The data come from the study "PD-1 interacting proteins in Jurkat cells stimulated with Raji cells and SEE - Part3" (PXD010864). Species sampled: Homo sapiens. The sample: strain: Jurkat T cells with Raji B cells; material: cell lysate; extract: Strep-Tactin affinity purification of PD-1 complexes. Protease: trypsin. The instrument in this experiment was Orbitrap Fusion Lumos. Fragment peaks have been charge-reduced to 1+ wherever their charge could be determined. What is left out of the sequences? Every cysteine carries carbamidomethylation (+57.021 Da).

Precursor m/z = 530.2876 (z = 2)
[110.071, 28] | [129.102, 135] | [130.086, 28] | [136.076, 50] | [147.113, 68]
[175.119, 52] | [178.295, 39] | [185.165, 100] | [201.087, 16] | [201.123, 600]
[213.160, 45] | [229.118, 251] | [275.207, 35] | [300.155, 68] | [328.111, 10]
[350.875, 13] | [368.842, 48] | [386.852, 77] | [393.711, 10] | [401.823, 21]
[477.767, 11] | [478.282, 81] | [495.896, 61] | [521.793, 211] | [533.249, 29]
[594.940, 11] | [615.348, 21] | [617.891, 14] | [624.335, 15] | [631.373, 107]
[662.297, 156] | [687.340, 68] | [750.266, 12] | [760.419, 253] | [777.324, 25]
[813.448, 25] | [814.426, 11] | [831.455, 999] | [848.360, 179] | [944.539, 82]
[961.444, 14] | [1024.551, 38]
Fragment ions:
y1+ +K	147.113
y2+ +K	275.207
y5+ +ENL	631.373
y6+ +E	760.419
y7+ +A	831.455
y8+ +L	944.539
b2+ +DL	229.118
b3+ +A	300.155
y1-H2O+	129.102
y1-NH3+	130.086
y7-H2O+	813.448
y7-NH3+	814.426
a2+	201.123
internal-AE	201.087
Peptide candidates:
1) DLAEENLKK [confident]
Theoretical neutral mass: 1058.5608 Da | Precursor error: -0.1 ppm | Intensity explained: 65% | Bond coverage: 6 of 8 | Species: Homo sapiens | Residues the ladder does not order: E5-L7